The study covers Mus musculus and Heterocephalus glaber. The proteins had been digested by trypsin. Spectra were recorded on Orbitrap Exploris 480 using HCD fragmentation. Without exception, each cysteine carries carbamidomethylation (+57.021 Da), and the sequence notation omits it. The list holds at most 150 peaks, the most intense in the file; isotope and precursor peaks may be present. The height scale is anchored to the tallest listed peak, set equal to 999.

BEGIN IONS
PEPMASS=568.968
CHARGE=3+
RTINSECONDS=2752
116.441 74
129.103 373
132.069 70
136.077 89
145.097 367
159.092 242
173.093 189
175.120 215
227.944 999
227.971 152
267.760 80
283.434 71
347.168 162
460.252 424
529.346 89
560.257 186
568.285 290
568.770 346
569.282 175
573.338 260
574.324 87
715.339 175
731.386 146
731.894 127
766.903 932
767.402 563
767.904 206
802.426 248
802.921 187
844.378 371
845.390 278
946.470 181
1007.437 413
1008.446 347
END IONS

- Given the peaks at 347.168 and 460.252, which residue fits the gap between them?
  The residue matching the gap of 113.084 is leucine or isoleucine (L/I), residue mass 113.084.

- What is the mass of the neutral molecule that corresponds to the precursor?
  1703.882 Da, obtained as 3 × (m/z − 1.00728).

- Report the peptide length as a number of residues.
  Its length is 15 residues.

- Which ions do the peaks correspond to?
  m/z 175.120: y1 +R
m/z 347.168: y3 +GD
m/z 460.252: y4 +L
m/z 573.338: y5 +L
m/z 731.386: y12^2+
m/z 766.903: y13^2+ +A
m/z 802.426: y14^2+ +A
m/z 173.093: b2 +TA
m/z 946.470: b9
m/z 145.097: a2
m/z 159.092: W immonium
m/z 731.894: y12^2+ isotope
m/z 767.402: y13^2+ isotope
m/z 767.904: y13^2+ 2nd isotope
m/z 802.921: y14^2+ isotope

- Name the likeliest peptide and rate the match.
  TAANIRGDFWLLGDR
Conf.: confident
Close rivals: none found

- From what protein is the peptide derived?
  medium-chain acyl-CoA ligase (ACSM2A, A0A0P6J0N2, Heterocephalus glaber), residues 434 to 448.